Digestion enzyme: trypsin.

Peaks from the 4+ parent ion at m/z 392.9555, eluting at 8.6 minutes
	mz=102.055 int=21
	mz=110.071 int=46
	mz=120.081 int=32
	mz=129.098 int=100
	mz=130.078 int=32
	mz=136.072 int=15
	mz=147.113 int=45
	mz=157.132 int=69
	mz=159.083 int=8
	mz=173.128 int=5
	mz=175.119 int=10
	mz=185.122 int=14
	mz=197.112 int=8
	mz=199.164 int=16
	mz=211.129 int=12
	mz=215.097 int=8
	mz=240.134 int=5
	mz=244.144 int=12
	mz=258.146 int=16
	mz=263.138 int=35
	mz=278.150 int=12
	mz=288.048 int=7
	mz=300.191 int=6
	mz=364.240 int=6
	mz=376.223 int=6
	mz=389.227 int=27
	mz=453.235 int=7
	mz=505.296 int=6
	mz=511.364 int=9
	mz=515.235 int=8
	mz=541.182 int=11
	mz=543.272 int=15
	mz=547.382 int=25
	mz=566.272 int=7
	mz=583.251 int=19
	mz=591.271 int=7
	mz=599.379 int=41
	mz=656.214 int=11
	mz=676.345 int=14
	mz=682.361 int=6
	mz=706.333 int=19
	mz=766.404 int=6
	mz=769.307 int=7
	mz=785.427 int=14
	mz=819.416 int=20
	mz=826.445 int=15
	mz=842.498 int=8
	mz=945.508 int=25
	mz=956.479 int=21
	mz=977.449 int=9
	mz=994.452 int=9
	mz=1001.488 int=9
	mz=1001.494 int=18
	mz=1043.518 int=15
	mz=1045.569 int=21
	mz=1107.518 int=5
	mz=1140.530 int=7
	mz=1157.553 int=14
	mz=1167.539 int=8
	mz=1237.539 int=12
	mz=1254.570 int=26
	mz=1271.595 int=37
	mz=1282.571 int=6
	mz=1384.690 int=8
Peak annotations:
147.113 y1 +K
278.150 y2 +M
543.272 y4 +HQ
706.333 y5 +Y
819.416 y6 +L
956.479 y7 +H
1043.518 y8 +S
1157.553 y9 +N
1271.595 y10 +N
1384.690 y11 +L
1140.530 y9-NH3
1254.570 y10-NH3
157.132 a2
110.071 imm(H)
Best candidate: ALLNNSHLYHQMK
Reliability: confident
Mods: none
Precursor mass error: -0.0 ppm
Intensity explained: 32%
Bonds covered: 10 of 12
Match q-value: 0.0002
Order not fixed by the main ion series: A1-L2, H10-Q11